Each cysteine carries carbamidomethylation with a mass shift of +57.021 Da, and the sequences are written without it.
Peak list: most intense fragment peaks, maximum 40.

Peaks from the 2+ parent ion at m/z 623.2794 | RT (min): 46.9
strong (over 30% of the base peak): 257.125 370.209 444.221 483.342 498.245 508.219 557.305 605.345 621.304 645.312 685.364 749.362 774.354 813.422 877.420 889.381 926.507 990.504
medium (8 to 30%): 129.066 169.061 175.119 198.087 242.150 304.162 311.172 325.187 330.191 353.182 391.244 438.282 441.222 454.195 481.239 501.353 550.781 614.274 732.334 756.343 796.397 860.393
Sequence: EGGLDEFGHER 99%
Error: +1.7 ppm; Matched intensity: 24%; From protein: ATP-dependent 6-phosphofructokinase (pfkA, P9WID7); Location: 236-246; Precursor neutral mass: 1244.544 Da
Ion assignments: 169.061 = b2-H2O, 175.119 = y1, 304.162 = y2, 441.222 = y3, 454.195 = b5-H2O, 498.245 = y4, 614.274 = precursor-H2O(2+), 645.312 = y5, 756.343 = y6-H2O, 774.354 = y6, 889.381 = y7
Apparently also in the isolation window: GAQLQQLGM(ox)ER (2+, m/z 623.82): 129.066 = b2, 257.125 = b3, 370.209 = b4, 508.219 = y4, 621.304 = y5, 749.362 = y6, 877.420 = y7, 990.504 = y8

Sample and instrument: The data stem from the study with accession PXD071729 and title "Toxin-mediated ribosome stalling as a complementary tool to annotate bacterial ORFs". Species sampled: Mycobacterium tuberculosis H37Rv. Cleaved with trypsin. Source instrument: Orbitrap Eclipse.